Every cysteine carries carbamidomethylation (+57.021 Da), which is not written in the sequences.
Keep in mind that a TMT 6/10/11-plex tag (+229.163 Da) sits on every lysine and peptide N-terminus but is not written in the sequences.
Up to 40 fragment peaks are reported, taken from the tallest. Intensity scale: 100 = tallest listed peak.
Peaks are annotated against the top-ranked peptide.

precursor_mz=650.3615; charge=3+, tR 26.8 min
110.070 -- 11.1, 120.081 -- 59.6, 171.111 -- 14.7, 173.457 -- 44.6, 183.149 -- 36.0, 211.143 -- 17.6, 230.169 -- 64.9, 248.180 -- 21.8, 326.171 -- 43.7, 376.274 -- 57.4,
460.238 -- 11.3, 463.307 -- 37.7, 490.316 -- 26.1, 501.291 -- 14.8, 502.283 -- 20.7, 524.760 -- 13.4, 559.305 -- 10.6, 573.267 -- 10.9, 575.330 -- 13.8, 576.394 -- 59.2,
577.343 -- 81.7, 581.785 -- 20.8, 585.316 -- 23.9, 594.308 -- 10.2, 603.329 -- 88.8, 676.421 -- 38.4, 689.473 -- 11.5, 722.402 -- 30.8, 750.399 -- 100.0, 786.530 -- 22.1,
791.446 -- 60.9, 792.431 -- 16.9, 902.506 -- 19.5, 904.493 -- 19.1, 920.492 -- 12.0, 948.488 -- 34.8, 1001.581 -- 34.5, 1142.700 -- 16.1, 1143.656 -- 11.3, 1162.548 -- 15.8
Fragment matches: 376.274: y1+, 490.316: y2+, 577.343: y3+, 676.421: y4+, 791.446: y5+, 1001.581: y7+, 501.291: y7++, 502.283: b3+, 603.329: b4+, 750.399: b5+, 948.488: b7+, 585.316: b4-H2O+, 575.330: a4+, 722.402: a5+, 183.149: int(PL-CO), 211.143: int(PL), 326.171: int(PLD), 120.081: immonium F, 230.169: intact tag
Leading candidate: ASNTFPTPLDVSNK
How sure: 0.99
Close rivals: nothing close
Calculated monoisotopic mass: 1948.0671 Da
Precursor mass error: -2.3 ppm
Share of listed intensity explained: 67%
Backbone bonds with an ion: 9 of 13
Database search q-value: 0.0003

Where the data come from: Sample from Arabidopsis thaliana. Liquid nitrogen grinding, urea lysis, TCA precipitation, trypsin digestion, TMT 6-plex labelling, high pH RP-HPLC into 18 fractions, nanoLC-MS/MS on Q Exactive with EASY-nLC 1000. Sample details: material: seedling. Digestion: trypsin. Mass spectrometer Q Exactive, fragmentation HCD.